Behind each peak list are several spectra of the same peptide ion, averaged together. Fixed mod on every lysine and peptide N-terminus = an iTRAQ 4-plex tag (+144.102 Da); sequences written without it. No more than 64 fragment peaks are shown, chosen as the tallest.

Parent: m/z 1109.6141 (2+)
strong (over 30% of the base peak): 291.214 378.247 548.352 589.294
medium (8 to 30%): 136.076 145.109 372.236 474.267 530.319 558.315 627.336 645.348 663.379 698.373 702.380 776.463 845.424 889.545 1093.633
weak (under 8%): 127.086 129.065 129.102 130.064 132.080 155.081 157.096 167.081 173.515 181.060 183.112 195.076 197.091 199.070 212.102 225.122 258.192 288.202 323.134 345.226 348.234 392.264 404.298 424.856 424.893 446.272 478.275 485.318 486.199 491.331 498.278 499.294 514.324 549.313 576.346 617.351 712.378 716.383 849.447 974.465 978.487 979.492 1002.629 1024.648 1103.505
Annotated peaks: y4 (548.352), y2 (378.247), y1 (291.214), a3 (530.319), y5 (663.379), b4-H2O (627.336), y6 (776.463), whole tag (145.109), b3 (558.315), b2 (372.236), y7 (889.545), b5-H2O (698.373), b4 (645.348), b6 (845.424), b7 (974.465), y8 (1002.629), y3 (491.331), b8 (1103.505), b1 (258.192), b5 (716.383), a4 (617.351)
Candidate peptides:
- LNWSAEEELLLLDGISK | very high, 99%
Mods: only the fixed ones
Calculated monoisotopic mass: 2217.2136 Da
Intensity explained: 52%
Backbone bonds with an ion: 16 of 16
Order not fixed by the main ion series: none

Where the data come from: Biological source: Plasmodium falciparum. Precursor fragmentation: HCD.